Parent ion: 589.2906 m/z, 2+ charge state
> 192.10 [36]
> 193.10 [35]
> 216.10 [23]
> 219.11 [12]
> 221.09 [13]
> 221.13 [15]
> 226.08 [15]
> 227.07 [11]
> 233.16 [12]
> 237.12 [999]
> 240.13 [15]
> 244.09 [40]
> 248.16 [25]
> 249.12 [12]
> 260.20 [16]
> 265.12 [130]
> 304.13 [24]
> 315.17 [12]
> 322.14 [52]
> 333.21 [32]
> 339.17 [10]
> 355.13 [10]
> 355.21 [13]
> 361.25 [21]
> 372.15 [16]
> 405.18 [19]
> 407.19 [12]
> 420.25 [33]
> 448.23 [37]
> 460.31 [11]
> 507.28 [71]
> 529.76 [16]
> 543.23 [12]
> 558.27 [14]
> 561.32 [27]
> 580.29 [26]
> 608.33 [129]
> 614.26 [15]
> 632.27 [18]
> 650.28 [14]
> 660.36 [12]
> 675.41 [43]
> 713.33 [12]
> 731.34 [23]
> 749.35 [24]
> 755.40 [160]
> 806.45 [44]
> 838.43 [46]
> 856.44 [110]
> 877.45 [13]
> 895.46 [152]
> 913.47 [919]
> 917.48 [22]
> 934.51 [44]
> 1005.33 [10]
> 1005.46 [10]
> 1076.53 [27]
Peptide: TYGTFTSSSVK (secure)
Modifications: none; Formula: C52H80N12O19; Calculated mass: 1176.5663 Da; Precursor mass error: +0.3 ppm; Intensity explained: 82%; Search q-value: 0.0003; Protein match: Urea amidolyase (DUR1,2, P32528); Location: 466-476; Taxon: Saccharomyces cerevisiae
Annotation:
- YG-28 internal, 193.10
- YG internal, 221.09
- TF-28 internal, 221.13
- a2, 237.12
- TF internal, 249.12
- b2, 265.12
- b3-18, 304.13
- b3, 322.14
- y3, 333.21
- b4-18, 405.18
- GTFT internal, 407.19
- y4, 420.25
- y9-18^2, 448.23
- y5, 507.28
- y10-18^2, 529.76
- prec-18^2, 580.29
- y6, 608.33
- y7, 755.40
- y8-18, 838.43
- y8, 856.44
- y9-18, 895.46
- y9, 913.47
- y10, 1076.53

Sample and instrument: The sample was obtained from Saccharomyces cerevisiae. Conditions of this sample: material: affinity pull-down eluate. The protease here was trypsin. Measurements were performed with Orbitrap Fusion Lumos as the instrument. The software merged each recognised isotope cluster into one peak at charge 1.